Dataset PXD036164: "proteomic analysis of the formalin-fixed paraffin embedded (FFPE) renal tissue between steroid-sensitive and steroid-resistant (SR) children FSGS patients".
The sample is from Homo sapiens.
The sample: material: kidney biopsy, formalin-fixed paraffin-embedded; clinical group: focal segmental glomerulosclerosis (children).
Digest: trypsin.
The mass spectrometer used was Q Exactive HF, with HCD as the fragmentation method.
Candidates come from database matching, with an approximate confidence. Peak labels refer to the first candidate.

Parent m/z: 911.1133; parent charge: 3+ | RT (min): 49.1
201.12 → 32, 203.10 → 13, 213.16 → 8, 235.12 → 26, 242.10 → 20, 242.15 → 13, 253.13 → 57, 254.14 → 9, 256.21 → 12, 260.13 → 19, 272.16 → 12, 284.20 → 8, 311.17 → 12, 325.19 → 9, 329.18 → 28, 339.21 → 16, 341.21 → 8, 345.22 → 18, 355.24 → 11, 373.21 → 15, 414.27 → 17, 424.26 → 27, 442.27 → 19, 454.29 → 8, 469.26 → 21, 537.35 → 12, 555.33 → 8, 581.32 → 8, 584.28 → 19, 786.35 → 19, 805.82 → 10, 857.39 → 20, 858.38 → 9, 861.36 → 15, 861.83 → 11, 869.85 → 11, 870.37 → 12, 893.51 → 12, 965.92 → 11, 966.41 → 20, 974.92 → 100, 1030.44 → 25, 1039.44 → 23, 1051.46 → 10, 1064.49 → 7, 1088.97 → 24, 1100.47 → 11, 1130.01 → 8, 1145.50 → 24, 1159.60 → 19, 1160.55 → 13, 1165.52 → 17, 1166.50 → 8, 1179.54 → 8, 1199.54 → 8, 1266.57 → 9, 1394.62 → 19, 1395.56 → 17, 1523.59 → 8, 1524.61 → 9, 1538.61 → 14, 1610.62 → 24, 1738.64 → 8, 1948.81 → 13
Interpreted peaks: b2 = 201.12; internal IV = 213.16; b3 = 272.16; internal GII = 284.20; b4-18 = 311.17; b4 = 329.18; internal AGII = 355.24; a5 = 414.27; b5-18 = 424.26; b5 = 442.27; y3 = 469.26; y4 = 584.28; y6 = 786.35; y14^2 = 805.82; y7 = 857.39; y15^2 = 869.85; y17-18^2 = 965.92; y17-17^2 = 966.41; y17^2 = 974.92; y18-18^2 = 1030.44; y18^2 = 1039.44; y8 = 1051.46; y19^2 = 1088.97; y20^2 = 1145.50; y9 = 1165.52; y13 = 1523.59; y14 = 1610.62; y17 = 1948.81
Peptide call: TVAGIIVEPIQSEGGDNH[Carbamidomethyl]ASDDFFR (confidence 90%)
PTMs: carbamidomethylation on H18 | Calculated mass: 2730.2885 Da | Bonds covered: 16 of 24 | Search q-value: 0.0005 | Organism: Homo sapiens